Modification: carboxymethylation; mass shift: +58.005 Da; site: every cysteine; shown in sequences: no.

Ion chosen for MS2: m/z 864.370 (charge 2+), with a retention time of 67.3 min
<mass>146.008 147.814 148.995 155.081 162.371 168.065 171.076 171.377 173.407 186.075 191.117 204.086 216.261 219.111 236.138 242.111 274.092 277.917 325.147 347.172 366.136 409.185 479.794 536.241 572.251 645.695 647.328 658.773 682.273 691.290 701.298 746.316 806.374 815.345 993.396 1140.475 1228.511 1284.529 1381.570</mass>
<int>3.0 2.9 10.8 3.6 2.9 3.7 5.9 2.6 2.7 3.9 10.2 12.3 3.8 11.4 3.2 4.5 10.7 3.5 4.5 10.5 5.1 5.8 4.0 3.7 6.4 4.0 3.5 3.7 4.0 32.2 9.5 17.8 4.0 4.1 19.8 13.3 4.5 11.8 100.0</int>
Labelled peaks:
* 155.08 = int(PG)
* 191.12 = a2+
* 219.11 = b2+
* 242.11 = int(PGS)
* 347.17 = b3+
* 409.19 = y3+
* 572.25 = y4+
* 682.27 = y11-H2O++
* 691.29 = y11++
* 701.30 = y5+
* 746.32 = y12-H2O++
* 993.40 = y7+
* 1140.48 = y8+
* 1284.53 = y10+
* 1381.57 = y11+
First choice: FAQPGSFEYEYAM[Dioxidation]R
Conf.: 0.85
Alternative assignments: none
Modifications: dioxidation on M13
Formula: C78H106N18O25S
Calculated mass: 1726.7297 Da
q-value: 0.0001
Measured neutral mass: 1726.725 Da

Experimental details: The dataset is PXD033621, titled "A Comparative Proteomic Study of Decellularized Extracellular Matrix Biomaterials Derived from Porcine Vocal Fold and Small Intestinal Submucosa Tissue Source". Sampled organism(s): Sus scrofa. Sample details: material: small intestinal submucosa; treatment: decellularized (commercial). Protease used: trypsin. Recorded on Orbitrap Fusion.